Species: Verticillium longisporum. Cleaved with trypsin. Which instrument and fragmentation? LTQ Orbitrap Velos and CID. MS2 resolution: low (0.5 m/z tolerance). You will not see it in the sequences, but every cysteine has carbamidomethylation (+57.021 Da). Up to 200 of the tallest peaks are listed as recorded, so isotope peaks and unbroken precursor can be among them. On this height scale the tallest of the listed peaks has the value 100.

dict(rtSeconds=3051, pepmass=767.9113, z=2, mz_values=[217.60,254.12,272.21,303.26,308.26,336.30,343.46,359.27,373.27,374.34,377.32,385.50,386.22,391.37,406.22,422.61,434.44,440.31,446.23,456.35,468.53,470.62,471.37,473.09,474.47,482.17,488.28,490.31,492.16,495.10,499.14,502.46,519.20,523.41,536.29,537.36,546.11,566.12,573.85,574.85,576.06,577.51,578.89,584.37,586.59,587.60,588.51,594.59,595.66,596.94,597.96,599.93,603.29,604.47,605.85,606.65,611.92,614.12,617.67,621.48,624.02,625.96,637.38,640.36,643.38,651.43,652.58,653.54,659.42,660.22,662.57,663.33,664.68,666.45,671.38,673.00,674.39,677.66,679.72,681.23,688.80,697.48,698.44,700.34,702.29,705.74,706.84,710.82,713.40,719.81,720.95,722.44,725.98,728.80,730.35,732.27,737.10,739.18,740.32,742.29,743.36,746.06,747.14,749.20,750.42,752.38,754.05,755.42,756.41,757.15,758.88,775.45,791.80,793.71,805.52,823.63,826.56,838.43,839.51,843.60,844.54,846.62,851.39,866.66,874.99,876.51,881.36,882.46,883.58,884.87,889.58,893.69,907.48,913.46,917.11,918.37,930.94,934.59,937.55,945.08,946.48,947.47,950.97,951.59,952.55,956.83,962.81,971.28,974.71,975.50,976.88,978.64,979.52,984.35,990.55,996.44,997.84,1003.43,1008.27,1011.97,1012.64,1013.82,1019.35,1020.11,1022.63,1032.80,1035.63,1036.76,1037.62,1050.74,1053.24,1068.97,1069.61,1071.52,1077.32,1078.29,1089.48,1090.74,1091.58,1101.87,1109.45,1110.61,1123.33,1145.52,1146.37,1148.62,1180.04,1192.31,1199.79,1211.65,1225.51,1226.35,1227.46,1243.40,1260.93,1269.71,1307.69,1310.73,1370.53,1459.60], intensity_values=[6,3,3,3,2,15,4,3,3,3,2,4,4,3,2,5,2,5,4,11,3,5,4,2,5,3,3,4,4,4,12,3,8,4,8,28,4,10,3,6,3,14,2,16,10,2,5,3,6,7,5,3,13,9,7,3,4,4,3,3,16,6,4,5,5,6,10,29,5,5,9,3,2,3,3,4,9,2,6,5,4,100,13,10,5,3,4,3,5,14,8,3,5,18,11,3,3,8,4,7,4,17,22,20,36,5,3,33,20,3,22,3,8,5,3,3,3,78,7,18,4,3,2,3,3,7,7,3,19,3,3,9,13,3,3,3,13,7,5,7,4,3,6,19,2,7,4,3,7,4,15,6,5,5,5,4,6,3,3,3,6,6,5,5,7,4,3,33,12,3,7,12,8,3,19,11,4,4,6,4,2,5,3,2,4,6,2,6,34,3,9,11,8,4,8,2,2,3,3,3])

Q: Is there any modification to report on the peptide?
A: No, none to report.

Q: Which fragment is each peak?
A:
m/z 336.30: y3 +PYG
m/z 499.14: y4 +Y
m/z 838.43: y7 +PLE
m/z 951.59: y8 +L
m/z 471.37: b4
m/z 584.37: b5 +I
m/z 697.48: b6 +L
m/z 907.48: b8 +PL
m/z 1036.76: b9 +E
m/z 1199.79: b10 +Y
m/z 758.88: precursor-H2O++
m/z 698.44: b6 iso1
m/z 839.51: y7 iso1
m/z 952.55: y8 iso1
m/z 1037.62: b9 iso1

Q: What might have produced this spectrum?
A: LKNDILPLEYPYG
Conf.: 99%

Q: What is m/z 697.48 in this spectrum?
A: m/z 697.48 is labelled b6, which refers to the first 6 residues (LKNDIL), charge 1+.

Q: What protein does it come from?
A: rhamnogalacturonan endolyase (BN1723_003773, A0A0G4M9T4), residues 162 to 174 (not unique: other genes encoding it, 1).

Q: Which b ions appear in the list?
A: b4, b5, b6, b8, b9 and b10.